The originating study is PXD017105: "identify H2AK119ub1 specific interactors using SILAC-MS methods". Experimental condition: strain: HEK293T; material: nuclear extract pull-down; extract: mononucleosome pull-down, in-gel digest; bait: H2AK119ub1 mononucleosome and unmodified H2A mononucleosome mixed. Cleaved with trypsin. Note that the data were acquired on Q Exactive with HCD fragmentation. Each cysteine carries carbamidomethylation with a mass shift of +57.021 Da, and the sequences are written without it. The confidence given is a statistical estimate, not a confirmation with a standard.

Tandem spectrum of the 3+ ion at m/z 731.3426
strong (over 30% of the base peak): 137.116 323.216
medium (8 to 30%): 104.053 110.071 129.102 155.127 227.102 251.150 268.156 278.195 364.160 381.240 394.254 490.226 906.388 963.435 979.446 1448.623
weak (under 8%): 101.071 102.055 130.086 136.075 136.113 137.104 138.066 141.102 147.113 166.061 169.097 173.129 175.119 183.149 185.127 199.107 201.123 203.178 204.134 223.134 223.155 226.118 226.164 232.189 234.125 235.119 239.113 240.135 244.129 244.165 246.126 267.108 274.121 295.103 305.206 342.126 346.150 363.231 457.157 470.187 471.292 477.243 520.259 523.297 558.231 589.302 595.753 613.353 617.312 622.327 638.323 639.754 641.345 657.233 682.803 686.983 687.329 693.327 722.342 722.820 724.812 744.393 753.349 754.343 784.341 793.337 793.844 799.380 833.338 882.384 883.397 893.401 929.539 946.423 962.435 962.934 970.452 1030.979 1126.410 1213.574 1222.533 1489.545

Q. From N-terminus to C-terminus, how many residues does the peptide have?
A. It has 20 residues.

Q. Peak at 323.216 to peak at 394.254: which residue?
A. Observed difference: 71.038. Matching residue: alanine (A). Residue mass: 71.037.

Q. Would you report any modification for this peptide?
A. Yes. On the peptide: a heavy SILAC label on K2 and a heavy SILAC label on K20.

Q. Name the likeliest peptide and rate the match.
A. MK(+8.01)LPEHPEGGEPEDDEAPAK(+8.01)
Probability correct: 0.99

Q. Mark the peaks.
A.
155.127 y1
226.164 y2
323.216 y3
394.254 y4
523.297 y5
638.323 y6
753.349 y7
882.384 y8
979.446 y9
490.226 y9++
1222.533 y12
1448.623 y14
724.812 y14++
793.337 y15++
906.388 y17++
962.934 y18++
1030.979 y19++
268.156 b2
381.240 b3
744.393 b6
1213.574 b11
137.116 y1-H2O
305.206 y3-H2O
784.341 y15-H2O++
363.231 b3-H2O
141.102 internal AP-CO
169.097 internal AP
199.107 internal PE-CO
227.102 internal PE
235.119 internal HP
239.113 internal EH-CO
240.135 internal APA
267.108 internal EH
346.150 internal PEH-H2O
364.160 internal PEH
457.157 internal PEDD
470.187 internal PEGGE
477.243 internal LPEH
657.233 internal PEDDEA
102.055 imm(E)
104.053 imm(M)
110.071 imm(H)
793.844 y15++ iso1
963.435 y18++ iso1